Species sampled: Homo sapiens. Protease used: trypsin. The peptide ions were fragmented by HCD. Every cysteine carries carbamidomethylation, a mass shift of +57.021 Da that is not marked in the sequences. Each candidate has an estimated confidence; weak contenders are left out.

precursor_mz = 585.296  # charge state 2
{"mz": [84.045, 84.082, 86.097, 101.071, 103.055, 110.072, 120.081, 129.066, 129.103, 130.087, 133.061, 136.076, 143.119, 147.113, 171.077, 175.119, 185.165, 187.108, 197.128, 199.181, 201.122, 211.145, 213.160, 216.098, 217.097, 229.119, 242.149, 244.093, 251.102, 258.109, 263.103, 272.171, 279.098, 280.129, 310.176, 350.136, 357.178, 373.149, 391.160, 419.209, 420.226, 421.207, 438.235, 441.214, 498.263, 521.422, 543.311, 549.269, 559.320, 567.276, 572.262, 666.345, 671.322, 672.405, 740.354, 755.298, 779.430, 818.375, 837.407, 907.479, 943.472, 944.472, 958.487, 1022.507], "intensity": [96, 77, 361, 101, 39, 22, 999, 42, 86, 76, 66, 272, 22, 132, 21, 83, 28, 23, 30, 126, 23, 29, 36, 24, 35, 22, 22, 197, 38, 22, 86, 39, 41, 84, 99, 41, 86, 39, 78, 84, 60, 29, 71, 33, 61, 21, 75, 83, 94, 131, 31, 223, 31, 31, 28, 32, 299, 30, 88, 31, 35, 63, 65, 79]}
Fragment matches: 84.045 -> Imm-E-H2O, 84.082 -> Imm-K-NH3, 86.097 -> Imm-L/I, 101.071 -> Imm-Q, 120.081 -> Imm-F, 129.103 -> y1-H2O, 130.087 -> y1-NH3, 136.076 -> Imm-Y, 147.113 -> y1, 185.165 -> int LV-CO, 201.122 -> int VE-CO, 213.160 -> int LV, 216.098 -> int N[+0.9840]Q-CO, 229.119 -> int VE, 242.149 -> int QL, 244.093 -> int N[+0.9840]Q, 258.109 -> int EQ, 263.103 -> b2, 310.176 -> y2, 357.178 -> int N[+0.9840]QL, 373.149 -> b3-H2O, 391.160 -> b3, 420.226 -> y3-H2O, 421.207 -> y3-NH3, 438.235 -> y3, 549.269 -> y4-H2O, 567.276 -> y4, 666.345 -> y5, 779.430 -> y6, 907.479 -> y7, 1022.507 -> y8
Likeliest peptide: FN[+0.9840]QLVEQYK, probability 99%
Chemical formula: C54H80N12O17 | Theoretical neutral mass: 1168.5764 Da | Cleavages seen: 8 of 8 | Protein: RNA-binding protein 28 (RBM28, Q9NW13) | Location: 730-738 | Organism: Homo sapiens | Residues whose order the peaks leave open: none